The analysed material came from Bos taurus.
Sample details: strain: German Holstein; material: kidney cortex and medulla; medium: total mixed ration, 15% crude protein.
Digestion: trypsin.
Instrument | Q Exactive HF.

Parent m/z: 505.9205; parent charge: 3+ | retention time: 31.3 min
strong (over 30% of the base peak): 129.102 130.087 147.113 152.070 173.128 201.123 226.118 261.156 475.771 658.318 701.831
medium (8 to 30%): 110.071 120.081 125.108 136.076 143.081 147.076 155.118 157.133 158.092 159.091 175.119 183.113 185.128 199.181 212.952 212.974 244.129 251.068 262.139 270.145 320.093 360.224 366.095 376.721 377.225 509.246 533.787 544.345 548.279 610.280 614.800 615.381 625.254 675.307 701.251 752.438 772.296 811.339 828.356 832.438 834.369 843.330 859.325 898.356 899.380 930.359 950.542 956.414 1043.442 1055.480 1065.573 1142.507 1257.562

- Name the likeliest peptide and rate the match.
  {"LSSM[Dioxidation]DPTHAALVNK": "90%"}

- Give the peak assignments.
  imm. H (110.071); y1-H2O (129.102); y1-NH3 (130.087); int AA (143.081); y1 (147.113); int AL-CO (157.133); a2 (173.128); b2-H2O (183.113); int AL (185.128); b2 (201.123); y2-NH3 (244.129); int SM[Dioxidation] (251.068); y2 (261.156); b3-H2O (270.145); y3 (360.224); int SM[Dioxidation]D (366.095); y7++ (376.721); y9++ (475.771); y5 (544.345); y11++ (614.800); y6 (615.381); y12++ (658.318); y13++ (701.831); y7 (752.438); y9 (950.542); b10 (1043.442); y10 (1065.573)

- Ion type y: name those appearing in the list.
  y1, y2, y3, y5, y6, y7, y9, y10, y11, y12 and y13.

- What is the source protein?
  Glycine N-phenylacetyltransferase (O77512), residues 169 to 182 (other genes whose proteins hold it: 2).

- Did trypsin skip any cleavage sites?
  No missed cleavages.

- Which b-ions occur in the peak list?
  b2 and b10.